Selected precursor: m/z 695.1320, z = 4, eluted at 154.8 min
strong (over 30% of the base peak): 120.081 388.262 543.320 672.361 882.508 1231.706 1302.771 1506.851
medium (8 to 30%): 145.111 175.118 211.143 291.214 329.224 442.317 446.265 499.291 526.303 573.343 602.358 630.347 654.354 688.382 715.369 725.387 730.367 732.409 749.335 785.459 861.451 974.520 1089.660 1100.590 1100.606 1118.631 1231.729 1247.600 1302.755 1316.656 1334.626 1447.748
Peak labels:
120.081: imm. F
175.118: y1
211.143: PL internal
442.317: b3
446.265: y4
526.303: y5-NH3
543.320: y5
654.354: y6-H2O
672.361: y6
688.382: b5
785.459: y7
882.508: y8
1118.631: b8
1231.729: b9
1302.771: b10
1506.851: b12
Sequence: (itraq4)-LALMDK(itraq4)GTIAFGFAGNPLEPTAVR
Confidence in the match: firm, 99%
Chemical formula: C121[13C]6H205N31[15N]2O34S
Calculated mass: 2776.5189 Da
Cleavages seen: 12 of 23
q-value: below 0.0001
Organism: Acidithiobacillus ferrooxidans
Neutral mass: 2776.499 Da
Residues the ladder does not order: L1-L3, M4-D5, K6-T8, F11-G12, F13-N16, T21-V23

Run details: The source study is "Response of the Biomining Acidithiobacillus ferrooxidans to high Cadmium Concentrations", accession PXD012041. Sample: Acidithiobacillus ferrooxidans ATCC 53993. Sample details: strain: ATCC 53993; material: cells; itraq mix: control (114), adapted to 100 mM CdSO4 (115), 60 min shock in 75 mM CdSO4 (116). Enzyme: trypsin. These spectra were measured on TripleTOF 5600.